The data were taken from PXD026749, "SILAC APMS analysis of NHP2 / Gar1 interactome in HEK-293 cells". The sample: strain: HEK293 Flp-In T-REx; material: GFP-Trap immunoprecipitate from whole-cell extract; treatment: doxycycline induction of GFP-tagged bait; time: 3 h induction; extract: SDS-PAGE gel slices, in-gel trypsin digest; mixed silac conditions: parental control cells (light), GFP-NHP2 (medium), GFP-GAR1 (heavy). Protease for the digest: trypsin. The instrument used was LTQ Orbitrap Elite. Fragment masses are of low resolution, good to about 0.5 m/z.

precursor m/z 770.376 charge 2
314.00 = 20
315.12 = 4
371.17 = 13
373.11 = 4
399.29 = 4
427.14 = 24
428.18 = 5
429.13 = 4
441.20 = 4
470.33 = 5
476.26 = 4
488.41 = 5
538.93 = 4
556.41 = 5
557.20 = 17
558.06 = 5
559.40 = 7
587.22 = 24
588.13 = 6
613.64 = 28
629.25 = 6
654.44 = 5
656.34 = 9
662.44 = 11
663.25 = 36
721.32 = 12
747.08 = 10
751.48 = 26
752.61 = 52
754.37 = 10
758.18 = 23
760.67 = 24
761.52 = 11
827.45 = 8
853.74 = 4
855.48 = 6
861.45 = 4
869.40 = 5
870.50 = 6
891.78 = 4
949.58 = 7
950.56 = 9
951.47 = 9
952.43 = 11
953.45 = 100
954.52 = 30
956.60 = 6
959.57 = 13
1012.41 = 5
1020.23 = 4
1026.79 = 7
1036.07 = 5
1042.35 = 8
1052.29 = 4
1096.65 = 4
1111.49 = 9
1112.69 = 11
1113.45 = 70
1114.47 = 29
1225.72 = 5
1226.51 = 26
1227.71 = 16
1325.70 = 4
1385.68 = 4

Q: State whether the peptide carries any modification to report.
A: Yes: carbamidomethylation on C5 and a heavy SILAC label on K14.

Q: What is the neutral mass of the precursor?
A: In daltons, 1538.737, from (m/z − 1.00728) × 2.

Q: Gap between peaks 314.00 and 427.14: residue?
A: For a gap of 113.14, the match is leucine or isoleucine (L/I), with residue mass 113.08.

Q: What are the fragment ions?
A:
| m/z | ion |
|---|---|
| 371.17 | y7(2+) |
| 953.45 | y9 |
| 1113.45 | y10 |
| 557.20 | y10(2+) |
| 1226.51 | y11 |
| 613.64 | y11(2+) |
| 1325.70 | y12 |
| 663.25 | y12(2+) |
| 314.00 | b3 |
| 427.14 | b4 |
| 587.22 | b5 |
| 1385.68 | b13 |
| 399.29 | a4 |
| 656.34 | a6 |
| 428.18 | b4 iso1 |
| 588.13 | b5 iso1 |
| 954.52 | y9 iso1 |
| 1114.47 | y10 iso1 |
| 1227.71 | y11 iso1 |

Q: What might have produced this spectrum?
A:
  DVVIC(+57.02)PDASLEDAK(+8.01) [0.99]

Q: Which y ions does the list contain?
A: y7, y9, y10, y11 and y12.

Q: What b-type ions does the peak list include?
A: b3, b4, b5 and b13.

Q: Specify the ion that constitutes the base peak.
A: The peak at m/z 953.45 is y9: the last 9 residues (PDASLEDAK), charge 1+.